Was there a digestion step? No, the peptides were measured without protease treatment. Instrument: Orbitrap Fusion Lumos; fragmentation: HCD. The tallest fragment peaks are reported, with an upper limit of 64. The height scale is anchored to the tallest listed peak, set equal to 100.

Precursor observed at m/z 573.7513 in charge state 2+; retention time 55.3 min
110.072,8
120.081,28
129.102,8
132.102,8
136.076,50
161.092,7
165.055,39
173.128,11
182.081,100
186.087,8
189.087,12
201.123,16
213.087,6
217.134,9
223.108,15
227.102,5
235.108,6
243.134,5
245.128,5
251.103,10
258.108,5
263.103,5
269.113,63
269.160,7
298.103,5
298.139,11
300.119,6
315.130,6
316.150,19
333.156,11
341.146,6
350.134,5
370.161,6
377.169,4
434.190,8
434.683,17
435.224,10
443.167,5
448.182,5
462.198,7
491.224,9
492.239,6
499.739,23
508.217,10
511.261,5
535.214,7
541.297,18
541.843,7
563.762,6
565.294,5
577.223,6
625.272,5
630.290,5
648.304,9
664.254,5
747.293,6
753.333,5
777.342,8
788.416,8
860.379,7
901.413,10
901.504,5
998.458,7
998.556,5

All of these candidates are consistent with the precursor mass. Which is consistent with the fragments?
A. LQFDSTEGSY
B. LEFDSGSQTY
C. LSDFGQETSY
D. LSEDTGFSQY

Answer: C, LSDFGQETSY.

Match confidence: 99%
Assigned peaks:
182.081 → y_1
269.113 → y_2
136.076 → immonium Y
120.081 → immonium F
316.150 → b_3
201.123 → b_2
189.087 → TS internal
173.128 → a_2
298.139 → b_3-H2O
333.156 → FGQ internal
251.103 → y_2-H2O
648.304 → b_6
186.087 → GQ internal
777.342 → b_7
161.092 → TS-CO internal
860.379 → b_8-H2O
462.198 → FGQE internal
315.130 → GQE internal
235.108 → DF-CO internal
370.161 → y_3
258.108 → QE internal
263.103 → DF internal
448.182 → DFGQ internal
630.290 → b_6-H2O
350.134 → SDF internal